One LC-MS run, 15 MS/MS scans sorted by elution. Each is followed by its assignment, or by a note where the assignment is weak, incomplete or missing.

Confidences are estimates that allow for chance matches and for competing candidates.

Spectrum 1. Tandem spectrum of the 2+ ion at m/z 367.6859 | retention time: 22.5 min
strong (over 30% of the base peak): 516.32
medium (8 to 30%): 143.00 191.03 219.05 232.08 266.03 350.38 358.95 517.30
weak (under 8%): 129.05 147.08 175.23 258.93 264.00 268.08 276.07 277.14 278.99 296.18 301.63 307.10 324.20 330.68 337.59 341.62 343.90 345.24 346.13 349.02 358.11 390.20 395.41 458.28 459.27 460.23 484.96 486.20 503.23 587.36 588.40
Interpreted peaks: 232.08 [y2 +GR], 345.24 [y3 +I], 459.27 [y4 +N], 516.32 [y5 +G], 324.20 [y6++ +M], 219.05 [b2 +SM], 390.20 [b4 +GN], 503.23 [b5 +I], 486.20 [b5-NH3], 191.03 [a2], 358.95 [precursor-H2O++], 517.30 [y5 M+1]
Putative IDs: {"SMGNIGR": 0.99}
PTMs: none
Molecular formula: C28H51N11O10S
Calculated mass: 733.3541 Da
Matched intensity: 69%
Measured neutral mass: 733.357 Da

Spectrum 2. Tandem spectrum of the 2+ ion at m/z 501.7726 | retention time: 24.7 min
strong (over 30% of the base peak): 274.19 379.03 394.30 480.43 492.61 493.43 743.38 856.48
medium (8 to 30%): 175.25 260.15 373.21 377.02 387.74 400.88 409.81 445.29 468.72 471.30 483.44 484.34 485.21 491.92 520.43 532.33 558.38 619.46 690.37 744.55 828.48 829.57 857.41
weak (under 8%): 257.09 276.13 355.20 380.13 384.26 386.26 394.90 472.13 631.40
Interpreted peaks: none
Putative IDs: not identified
Measured neutral mass: 1001.531 Da

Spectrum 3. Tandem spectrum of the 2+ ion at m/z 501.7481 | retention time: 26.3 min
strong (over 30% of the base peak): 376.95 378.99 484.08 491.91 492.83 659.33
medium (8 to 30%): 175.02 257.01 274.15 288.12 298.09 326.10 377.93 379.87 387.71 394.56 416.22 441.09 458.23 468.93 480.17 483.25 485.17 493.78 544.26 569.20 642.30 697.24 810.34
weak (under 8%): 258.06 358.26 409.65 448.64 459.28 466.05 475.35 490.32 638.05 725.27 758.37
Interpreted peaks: 175.02 [y1 +R], 288.12 [y2 +L], 416.22 [y3 +Q], 544.26 [y4 +Q], 659.33 [y5 +D], 758.37 [y6 +V], 642.30 [y5-NH3], 326.10 [b3-H2O], 441.09 [b4-H2O], 569.20 [b5-H2O], 697.24 [b6-H2O], 810.34 [b7-H2O], 492.83 [precursor-H2O++]
Putative IDs: {"EDVDQQLR": 0.98}
PTMs: none
Molecular formula: C40H67N13O17
Calculated mass: 1001.4778 Da
Matched intensity: 42%
Measured neutral mass: 1001.482 Da

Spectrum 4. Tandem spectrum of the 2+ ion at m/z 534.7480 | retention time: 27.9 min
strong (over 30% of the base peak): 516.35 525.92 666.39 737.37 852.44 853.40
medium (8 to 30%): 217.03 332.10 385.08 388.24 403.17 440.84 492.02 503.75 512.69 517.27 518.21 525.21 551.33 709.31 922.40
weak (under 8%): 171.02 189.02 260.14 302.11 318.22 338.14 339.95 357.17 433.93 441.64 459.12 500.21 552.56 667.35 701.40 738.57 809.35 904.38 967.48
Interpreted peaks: 260.14 [y2 +IK], 388.24 [y3 +Q], 551.33 [y4 +Y], 666.39 [y5 +D], 737.37 [y6 +A], 852.44 [y7 +D], 967.48 [y8 +D], 217.03 [b2 +TD], 332.10 [b3 +D], 403.17 [b4 +A], 518.21 [b5 +D], 809.35 [b7 +YQ], 922.40 [b8 +I], 385.08 [b4-H2O], 500.21 [b5-H2O], 904.38 [b8-H2O], 189.02 [a2], 525.92 [precursor-H2O++], 667.35 [y5 M+1], 738.57 [y6 M+1], 853.40 [y7 M+1]
Putative IDs: {"TDDADYQIK": 0.99}
PTMs: none
Molecular formula: C45H69N11O19
Calculated mass: 1067.4771 Da
Matched intensity: 71%
Measured neutral mass: 1067.481 Da

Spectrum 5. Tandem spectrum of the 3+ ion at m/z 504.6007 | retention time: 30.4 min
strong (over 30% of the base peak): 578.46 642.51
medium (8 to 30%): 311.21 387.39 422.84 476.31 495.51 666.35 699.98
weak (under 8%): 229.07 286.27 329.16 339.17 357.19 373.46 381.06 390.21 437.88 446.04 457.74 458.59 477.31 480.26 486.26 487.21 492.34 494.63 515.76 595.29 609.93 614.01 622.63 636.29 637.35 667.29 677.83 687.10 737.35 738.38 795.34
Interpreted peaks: 578.46 [y10++], 614.01 [y11++ +A], 642.51 [y12++ +G], 699.98 [y13++ +D], 229.07 [b2 +LD], 286.27 [b3 +G], 357.19 [b4 +A], 339.17 [b4-H2O], 422.84 [y12-H2O+++ or y7++]
Putative IDs: {"LDGAPGRAEEQQLK": 0.90}
PTMs: none
Molecular formula: C63H106N20O23
Calculated mass: 1510.7740 Da
Matched intensity: 55%
Measured neutral mass: 1510.780 Da

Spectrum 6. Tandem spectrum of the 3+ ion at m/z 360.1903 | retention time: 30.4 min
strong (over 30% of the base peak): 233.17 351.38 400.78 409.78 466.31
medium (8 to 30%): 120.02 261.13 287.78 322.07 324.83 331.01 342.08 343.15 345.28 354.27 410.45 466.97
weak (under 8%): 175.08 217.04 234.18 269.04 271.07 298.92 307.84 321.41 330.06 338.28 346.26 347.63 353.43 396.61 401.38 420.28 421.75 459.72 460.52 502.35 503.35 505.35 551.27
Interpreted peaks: 287.78 [y5++], 345.28 [y6++ +D], 409.78 [y7++ +E], 466.31 [y8++ +L], 261.13 [b2 +FL], 505.35 [b4 +ED], 466.97 [b8++], 233.17 [a2], 354.27 [precursor-H2O+++], 120.02 [immonium F]
Putative IDs: {"FLEDGDRVK": 0.99}
PTMs: none
Molecular formula: C47H75N13O16
Calculated mass: 1077.5455 Da
Matched intensity: 53%
Measured neutral mass: 1077.549 Da

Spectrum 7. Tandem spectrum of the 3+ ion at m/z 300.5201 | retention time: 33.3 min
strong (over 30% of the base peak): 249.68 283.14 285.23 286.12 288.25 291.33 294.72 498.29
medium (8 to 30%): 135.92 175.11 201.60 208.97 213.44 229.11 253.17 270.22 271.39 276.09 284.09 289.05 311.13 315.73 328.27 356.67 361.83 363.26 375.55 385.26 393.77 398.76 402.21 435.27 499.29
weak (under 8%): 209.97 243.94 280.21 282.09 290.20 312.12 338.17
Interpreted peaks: 175.11 [y1 +R], 402.21 [y3 +VQ], 315.73 [y5++ +LD], 393.77 [y6++ +R], 270.22 [b2 +LR], 498.29 [b4 +LD], 249.68 [b4++], 363.26 [b6++ +VQ], 285.23 [y2-H2O], 253.17 [b2-NH3], 294.72 [precursor-H2O+++], 499.29 [b4 M+1]
Putative IDs: {"LRLDVQR": 0.98}
PTMs: none
Molecular formula: C38H70N14O11
Calculated mass: 898.5348 Da
Matched intensity: 46%
Measured neutral mass: 898.538 Da

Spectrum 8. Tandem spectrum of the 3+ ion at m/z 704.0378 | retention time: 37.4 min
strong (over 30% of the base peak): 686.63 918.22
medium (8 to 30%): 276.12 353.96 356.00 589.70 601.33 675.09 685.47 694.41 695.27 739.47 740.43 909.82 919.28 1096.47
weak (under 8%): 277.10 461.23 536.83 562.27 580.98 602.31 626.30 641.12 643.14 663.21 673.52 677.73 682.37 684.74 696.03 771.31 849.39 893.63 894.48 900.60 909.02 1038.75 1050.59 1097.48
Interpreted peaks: 276.12 [y2 +TR], 601.33 [y5 +PID], 536.83 [y9++], 686.63 [y12++ +PSD], 626.30 [b5], 739.47 [b6 +L], 918.22 [b16++], 682.37 [b12-H2O++], 909.02 [b16-H2O++], 602.31 [y5 M+1], 740.43 [b6 M+1]
Putative IDs: {"LNRELLPSDDNNKPIDTR": 0.90}
PTMs: none
Molecular formula: C88H148N28O32
Calculated mass: 2109.0814 Da
Matched intensity: 51%
Measured neutral mass: 2109.092 Da

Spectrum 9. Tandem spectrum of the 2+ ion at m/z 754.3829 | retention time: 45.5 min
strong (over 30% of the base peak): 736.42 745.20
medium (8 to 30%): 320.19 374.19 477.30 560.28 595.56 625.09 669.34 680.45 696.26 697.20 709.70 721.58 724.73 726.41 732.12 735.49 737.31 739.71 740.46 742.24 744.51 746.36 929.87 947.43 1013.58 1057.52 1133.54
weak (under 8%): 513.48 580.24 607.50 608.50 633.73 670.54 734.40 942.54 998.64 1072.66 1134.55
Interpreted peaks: 374.19 [y4], 1057.52 [y10], 726.41 [y7-NH3], 745.20 [precursor-H2O++]
Putative IDs: {"STVYQDAQQLAGAR": 0.55}
Measured neutral mass: 1506.751 Da

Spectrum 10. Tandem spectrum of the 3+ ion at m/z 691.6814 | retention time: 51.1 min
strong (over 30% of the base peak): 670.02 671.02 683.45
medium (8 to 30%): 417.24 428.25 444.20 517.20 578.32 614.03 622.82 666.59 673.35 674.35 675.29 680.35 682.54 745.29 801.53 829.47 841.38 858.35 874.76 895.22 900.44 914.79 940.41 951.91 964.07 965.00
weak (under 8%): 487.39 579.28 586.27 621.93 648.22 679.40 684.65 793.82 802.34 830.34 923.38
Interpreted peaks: 487.39 [y5], 900.44 [y9], 801.53 [b8], 622.82 [b13++], 793.82 [b16++ +ENV], 914.79 [b19++ +AAV], 683.45 [y7-NH3], 578.32 [b12-H2O++], 829.47 [y8 or b17++], 964.07 [b20++ or y19-H2O++], 684.65 [y7-NH3 M+1]
Putative IDs: {"AGSTAHFEAETAAENVAAVVK": 0.90}
PTMs: none
Molecular formula: C89H141N25O32
Calculated mass: 2072.0174 Da
Matched intensity: 35%
Measured neutral mass: 2072.022 Da

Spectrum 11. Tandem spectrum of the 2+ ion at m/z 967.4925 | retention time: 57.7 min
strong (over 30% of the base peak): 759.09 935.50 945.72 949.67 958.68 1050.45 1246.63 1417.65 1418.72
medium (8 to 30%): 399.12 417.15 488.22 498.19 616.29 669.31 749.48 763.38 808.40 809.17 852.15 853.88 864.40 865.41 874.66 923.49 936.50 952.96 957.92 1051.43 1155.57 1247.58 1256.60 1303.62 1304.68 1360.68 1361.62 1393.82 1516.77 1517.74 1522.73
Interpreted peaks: 749.48 [y7], 935.50 [y9 +SV], 1155.57 [y11 +GY], 1256.60 [y12 +T], 1393.82 [y13 +H], 1522.73 [y14 +E], 853.88 [y16++ +AI], 808.40 [a8], 958.68 [precursor-H2O++], 936.50 [y9 M+1]
Putative IDs: {"NIAIEHTGYSVFAGIGER": 0.90, "TESVVGGGPVDATFQAIER selected as M+1": 0.05}
PTMs: none
Molecular formula: C86H132N24O27
Calculated mass: 1932.9694 Da
Matched intensity: 20%
Measured neutral mass: 1932.970 Da

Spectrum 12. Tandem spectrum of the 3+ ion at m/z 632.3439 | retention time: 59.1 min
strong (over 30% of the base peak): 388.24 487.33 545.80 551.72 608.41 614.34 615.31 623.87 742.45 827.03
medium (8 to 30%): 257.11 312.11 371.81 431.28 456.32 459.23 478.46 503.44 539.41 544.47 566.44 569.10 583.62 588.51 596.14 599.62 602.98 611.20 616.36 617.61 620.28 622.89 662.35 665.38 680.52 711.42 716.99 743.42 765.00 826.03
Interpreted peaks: 431.28 [y5], 544.47 [y6 +L], 742.45 [y8 +PT], 371.81 [y8++], 608.41 [y13++], 665.38 [y14++ +N], 827.03 [y17++ +PLL], 566.44 [b5], 680.52 [b6 +N], 662.35 [b6-H2O], 312.11 [a3], 743.42 [y8 M+1]
Putative IDs: {"EIPLLNPSAAM(ox)PTLGAAGR": 0.90}
PTMs: oxidation on M11
Molecular formula: C82H139N23O26S
Calculated mass: 1893.9982 Da
Matched intensity: 33%
Measured neutral mass: 1894.010 Da

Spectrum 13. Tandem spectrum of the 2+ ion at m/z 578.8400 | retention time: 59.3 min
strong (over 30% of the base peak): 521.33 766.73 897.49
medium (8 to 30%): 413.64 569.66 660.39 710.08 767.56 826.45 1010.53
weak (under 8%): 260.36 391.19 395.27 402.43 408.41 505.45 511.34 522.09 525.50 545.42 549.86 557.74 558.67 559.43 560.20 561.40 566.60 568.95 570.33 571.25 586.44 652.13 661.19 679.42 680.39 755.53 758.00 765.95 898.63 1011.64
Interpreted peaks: 402.43 [y4], 586.44 [y6 +AL], 521.33 [y10++], 571.25 [b5], 755.53 [b7 +AL], 826.45 [b8 +A], 413.64 [b8++], 897.49 [b9 +A], 1010.53 [b10 +L], 569.66 [precursor-H2O++], 898.63 [b9 M+1], 1011.64 [b10 M+1]
Putative IDs: {"DALRDALAALK": 0.80}
Measured neutral mass: 1155.665 Da

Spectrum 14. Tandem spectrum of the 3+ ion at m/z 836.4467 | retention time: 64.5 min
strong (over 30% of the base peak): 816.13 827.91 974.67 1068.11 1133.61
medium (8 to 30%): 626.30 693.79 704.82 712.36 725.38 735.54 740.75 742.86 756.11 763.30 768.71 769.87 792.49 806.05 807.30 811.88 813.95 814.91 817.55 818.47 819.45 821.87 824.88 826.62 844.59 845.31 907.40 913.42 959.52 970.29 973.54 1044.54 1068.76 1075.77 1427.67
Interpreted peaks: 704.82 [y13++], 740.75 [y14++ +A], 813.95 [y15++ +F], 970.29 [y18++ +AQL], 1068.11 [y20++ +PV], 1133.61 [y21++ +M], 818.47 [b15++]
Putative IDs: {"LQMPVAQLFAPSSHQLTANGLQR": 0.90}
PTMs: none
Molecular formula: C110H179N33O32S
Calculated mass: 2506.3115 Da
Matched intensity: 33%
Measured neutral mass: 2506.318 Da

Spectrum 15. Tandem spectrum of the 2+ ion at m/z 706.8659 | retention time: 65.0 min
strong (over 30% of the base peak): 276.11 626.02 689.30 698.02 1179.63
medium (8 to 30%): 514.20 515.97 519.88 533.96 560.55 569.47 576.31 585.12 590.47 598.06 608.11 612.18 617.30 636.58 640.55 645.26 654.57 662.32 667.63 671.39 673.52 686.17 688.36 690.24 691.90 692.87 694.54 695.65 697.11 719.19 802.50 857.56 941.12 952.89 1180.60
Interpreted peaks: 533.96 [b9++], 1179.63 [b10 +L], 590.47 [b10++], 626.02 [b11++ +A], 654.57 [b12++ +G], 585.12 [b5-NH3], 698.02 [precursor-H2O++], 1180.60 [b10 M+1]
Putative IDs: {"LSSQWLDHVLAGS": 0.35}
Measured neutral mass: 1411.717 Da

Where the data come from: The sample was taken from Acidithiobacillus caldus. Sample details: strain: DSM 8584; genome: GCF_000175575.2; setting: axenic continuous culture, 38 °C; medium: Mackintosh basal salt medium with 5 mM potassium tetrathionate, pH 2.0. Cleaved with trypsin. Instrument: LTQ Orbitrap Elite, CID. The fragment scans are low resolution (about ±0.5 m/z).